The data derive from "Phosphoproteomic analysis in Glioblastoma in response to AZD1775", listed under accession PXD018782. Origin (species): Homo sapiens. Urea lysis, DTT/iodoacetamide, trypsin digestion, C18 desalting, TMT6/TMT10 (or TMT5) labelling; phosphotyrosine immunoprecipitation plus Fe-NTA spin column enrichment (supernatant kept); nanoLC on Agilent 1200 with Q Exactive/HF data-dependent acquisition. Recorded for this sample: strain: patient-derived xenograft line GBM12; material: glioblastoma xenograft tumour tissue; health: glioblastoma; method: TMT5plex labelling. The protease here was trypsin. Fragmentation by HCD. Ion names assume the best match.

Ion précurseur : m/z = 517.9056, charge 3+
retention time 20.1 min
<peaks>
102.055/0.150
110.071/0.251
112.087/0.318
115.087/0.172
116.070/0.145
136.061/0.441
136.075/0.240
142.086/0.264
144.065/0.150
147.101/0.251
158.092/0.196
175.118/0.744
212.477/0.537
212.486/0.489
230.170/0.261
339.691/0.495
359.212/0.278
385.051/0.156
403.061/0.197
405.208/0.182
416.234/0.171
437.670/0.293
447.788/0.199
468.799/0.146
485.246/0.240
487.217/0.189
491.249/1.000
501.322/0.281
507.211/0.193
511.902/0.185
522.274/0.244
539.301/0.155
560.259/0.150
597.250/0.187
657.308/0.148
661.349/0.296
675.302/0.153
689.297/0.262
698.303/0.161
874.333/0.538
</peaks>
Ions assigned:
175.118: y1 +R
405.208: y3 +TE
874.333: y6 +PY[+79.9663]E
437.670: y6++
597.250: y8++ +YR
359.212: b1 +[+229.1629]-E
522.274: b2 +Y
339.691: b3++ +R
689.297: b8++
158.092: y1-NH3
507.211: y7-NH3++
661.349: b3-NH3
485.246: precursor-H3PO4+++
511.902: precursor-H2O+++
102.055: E immonium
112.087: R-NH3 immonium
136.075: Y immonium
230.170: intact tag
Potential peptides:
- [+229.1629]-EYRPY[+79.9663]ETER (confidence 0.99)
Molecular formula: C62[13C]4H100N16[15N]O24P | Monoisotopic mass: 1550.6969 Da | Backbone bonds with an ion: 5 of 8 | Protein's organism: Homo sapiens | Residues whose order the peaks leave open: P4-E6, T7-E8